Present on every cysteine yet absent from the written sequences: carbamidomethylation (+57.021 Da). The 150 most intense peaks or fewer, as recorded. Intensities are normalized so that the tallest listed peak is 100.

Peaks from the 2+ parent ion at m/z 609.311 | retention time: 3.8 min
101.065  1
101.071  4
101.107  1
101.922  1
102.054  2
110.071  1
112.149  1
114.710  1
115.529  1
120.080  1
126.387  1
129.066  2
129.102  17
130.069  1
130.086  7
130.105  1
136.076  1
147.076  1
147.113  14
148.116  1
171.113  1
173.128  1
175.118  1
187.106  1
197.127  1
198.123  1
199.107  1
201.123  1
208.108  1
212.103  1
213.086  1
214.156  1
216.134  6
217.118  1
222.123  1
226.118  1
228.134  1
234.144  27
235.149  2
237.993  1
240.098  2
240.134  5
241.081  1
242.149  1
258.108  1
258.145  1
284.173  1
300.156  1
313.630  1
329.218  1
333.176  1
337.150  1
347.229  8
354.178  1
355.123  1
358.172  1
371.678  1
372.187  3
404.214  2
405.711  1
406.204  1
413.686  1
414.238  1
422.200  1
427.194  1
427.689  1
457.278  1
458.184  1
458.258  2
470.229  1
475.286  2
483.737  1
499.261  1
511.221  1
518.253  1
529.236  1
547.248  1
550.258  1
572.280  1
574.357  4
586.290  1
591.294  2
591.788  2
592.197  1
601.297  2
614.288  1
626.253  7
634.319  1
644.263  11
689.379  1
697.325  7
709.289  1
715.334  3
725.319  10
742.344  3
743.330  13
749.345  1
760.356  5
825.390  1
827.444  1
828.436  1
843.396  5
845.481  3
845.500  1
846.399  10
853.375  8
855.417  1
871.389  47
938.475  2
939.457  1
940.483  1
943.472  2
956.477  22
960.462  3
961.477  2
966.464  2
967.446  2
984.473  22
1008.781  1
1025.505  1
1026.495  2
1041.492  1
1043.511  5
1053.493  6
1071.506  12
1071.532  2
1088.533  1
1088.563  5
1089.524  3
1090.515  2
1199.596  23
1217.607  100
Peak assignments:
y1 +K	147.11
y2 +S	234.14
y3 +L	347.23
y4 +Q	475.29
y5 +V	574.36
y6 +D	689.38
y7 +R	845.48
y9 +QD	1088.56
b2 +EQ	258.11
b4 +DR	529.24
b5 +D	644.26
b6 +V	743.33
b7 +Q	871.39
b8 +L	984.47
b9 +S	1071.51
y1-H2O	129.10
y1-NH3	130.09
y2-H2O	216.13
y2-NH3	217.12
y3-H2O	329.22
y4-H2O	457.28
y4-NH3	458.26
y7-H2O++	414.24
y9-NH3	1071.53
b2-H2O	240.10
b2-NH3	241.08
b3-H2O	355.12
b4-H2O	511.22
b5-H2O	626.25
b5-H2O++	313.63
b6-H2O	725.32
b7-H2O	853.38
b7-H2O++	427.19
b7-NH3++	427.69
b8-H2O	966.46
b8-NH3	967.45
b8-H2O++	483.74
b9-H2O	1053.49
a1	102.05
a6	715.33
a7	843.40
a8	956.48
a9	1043.51
prec	1217.61
int(LS-CO)	173.13
int(LS)	201.12
int(QL-CO)	214.16
int(VQ)	228.13
int(QL)	242.15
int(RDVQ)	499.26
imm. Q	101.07
imm. K	101.11
y1-H2O M+1	130.11
y1 M+1	148.12
y2 M+1	235.15
Proposed peptide: EQDRDVQLSK
Estimated probability: 99%
Other candidates: -
PTMs: none
Theoretical neutral mass: 1216.6048 Da
Intensity explained: 77%
Backbone bonds with an ion: 9 of 9
Precursor neutral mass: 1216.607 Da

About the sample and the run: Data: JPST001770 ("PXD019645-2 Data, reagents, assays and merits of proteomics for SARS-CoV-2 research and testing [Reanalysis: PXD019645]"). Proteolysis was carried out with trypsin. Acquisition instrument: Orbitrap Fusion Lumos.